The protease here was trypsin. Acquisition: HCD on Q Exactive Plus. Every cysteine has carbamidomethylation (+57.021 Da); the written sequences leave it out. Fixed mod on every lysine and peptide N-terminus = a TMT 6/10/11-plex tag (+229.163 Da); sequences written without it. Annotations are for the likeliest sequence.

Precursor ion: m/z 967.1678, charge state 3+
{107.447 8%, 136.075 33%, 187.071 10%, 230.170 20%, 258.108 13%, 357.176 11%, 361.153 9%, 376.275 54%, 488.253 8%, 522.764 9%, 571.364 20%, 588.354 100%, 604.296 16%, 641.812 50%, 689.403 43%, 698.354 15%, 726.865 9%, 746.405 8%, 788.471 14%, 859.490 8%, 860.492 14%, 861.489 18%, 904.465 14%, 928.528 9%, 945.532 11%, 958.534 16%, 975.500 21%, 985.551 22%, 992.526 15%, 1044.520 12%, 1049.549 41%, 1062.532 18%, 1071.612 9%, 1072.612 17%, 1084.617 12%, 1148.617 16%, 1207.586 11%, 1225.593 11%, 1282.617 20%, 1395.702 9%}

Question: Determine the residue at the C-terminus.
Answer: Lysine (K).

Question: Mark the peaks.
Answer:
| m/z | ion |
|---|---|
| 376.275 | y1 |
| 588.354 | y3 |
| 689.403 | y4 |
| 788.471 | y5 |
| 992.526 | y7 |
| 1049.549 | y8 |
| 1148.617 | y9 |
| 571.364 | b3 |
| 904.465 | b6 |
| 975.500 | b7 |
| 1062.532 | b8 |
| 1225.593 | b9 |
| 1282.617 | b10 |
| 1395.702 | b11 |
| 928.528 | y7-64 |
| 488.253 | y7-17^2 |
| 985.551 | y8-64 |
| 1084.617 | y9-64 |
| 1044.520 | b8-18 |
| 1207.586 | b9-18 |
| 187.071 | int(DA) |
| 258.108 | int(GEA) |
| 357.176 | int(GLGE) |
| 361.153 | int(VGGM[+15.9949]) |
| 136.075 | immonium Y |
| 230.170 | whole tag |

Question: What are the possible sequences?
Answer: ELVSMDASYGLGEAVVGGM[+15.9949]VTPDK
Certainty: firm

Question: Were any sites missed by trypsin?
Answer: There are none.